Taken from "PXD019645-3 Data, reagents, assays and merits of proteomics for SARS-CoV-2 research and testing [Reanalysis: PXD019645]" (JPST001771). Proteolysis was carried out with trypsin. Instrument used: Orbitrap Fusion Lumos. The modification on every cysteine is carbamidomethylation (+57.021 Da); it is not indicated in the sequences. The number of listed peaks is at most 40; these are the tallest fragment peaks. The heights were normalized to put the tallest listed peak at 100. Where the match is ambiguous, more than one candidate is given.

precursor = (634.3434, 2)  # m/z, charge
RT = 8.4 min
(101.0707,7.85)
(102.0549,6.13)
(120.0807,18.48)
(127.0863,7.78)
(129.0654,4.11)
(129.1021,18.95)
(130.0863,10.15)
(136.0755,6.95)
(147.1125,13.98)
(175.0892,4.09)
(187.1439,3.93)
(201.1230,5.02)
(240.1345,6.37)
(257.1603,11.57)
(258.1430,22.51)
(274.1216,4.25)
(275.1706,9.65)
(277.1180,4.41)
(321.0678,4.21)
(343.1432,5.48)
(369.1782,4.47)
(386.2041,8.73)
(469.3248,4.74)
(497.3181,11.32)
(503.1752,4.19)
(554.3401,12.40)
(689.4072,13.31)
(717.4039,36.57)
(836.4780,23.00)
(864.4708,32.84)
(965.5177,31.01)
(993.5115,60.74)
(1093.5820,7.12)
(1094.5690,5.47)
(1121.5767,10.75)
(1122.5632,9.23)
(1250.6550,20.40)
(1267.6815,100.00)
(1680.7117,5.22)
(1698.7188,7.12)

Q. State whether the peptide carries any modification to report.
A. No modification to report.

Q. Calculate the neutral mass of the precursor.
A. 1266.672 Da, calculated as (m/z − 1.00728) × 2.

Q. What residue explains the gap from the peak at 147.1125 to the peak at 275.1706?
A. The gap equals 128.0581 and corresponds to glutamine (Q), which has a residue mass of 128.0586.

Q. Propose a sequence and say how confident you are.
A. RNIIGYFEQK
Chance of being right: 99%

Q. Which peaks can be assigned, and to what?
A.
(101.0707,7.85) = imm. Q
(102.0549,6.13) = imm. E
(120.0807,18.48) = imm. F
(127.0863,7.78) = unassigned
(129.0654,4.11) = unassigned
(129.1021,18.95) = y1-H2O
(130.0863,10.15) = y1-NH3
(136.0755,6.95) = imm. Y
(147.1125,13.98) = y1
(175.0892,4.09) = unassigned
(187.1439,3.93) = unassigned
(201.1230,5.02) = unassigned
(240.1345,6.37) = unassigned
(257.1603,11.57) = y2-H2O
(258.1430,22.51) = y2-NH3
(274.1216,4.25) = unassigned
(275.1706,9.65) = y2
(277.1180,4.41) = internal FE
(321.0678,4.21) = unassigned
(343.1432,5.48) = unassigned
(369.1782,4.47) = unassigned
(386.2041,8.73) = y3-H2O
(469.3248,4.74) = a4
(497.3181,11.32) = b4
(503.1752,4.19) = unassigned
(554.3401,12.40) = b5
(689.4072,13.31) = a6
(717.4039,36.57) = b6
(836.4780,23.00) = a7
(864.4708,32.84) = b7
(965.5177,31.01) = a8
(993.5115,60.74) = b8
(1093.5820,7.12) = a9
(1094.5690,5.47) = unassigned
(1121.5767,10.75) = b9
(1122.5632,9.23) = unassigned
(1250.6550,20.40) = unassigned
(1267.6815,100.00) = parent
(1680.7117,5.22) = unassigned
(1698.7188,7.12) = unassigned

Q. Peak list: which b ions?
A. b4, b5, b6, b7, b8 and b9.

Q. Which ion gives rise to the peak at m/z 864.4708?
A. m/z 864.4708 is labelled b7, which refers to the first 7 residues (RNIIGYF), charge 1+.

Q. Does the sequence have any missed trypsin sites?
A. 1 missed: after R1.

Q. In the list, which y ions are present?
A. y1 and y2.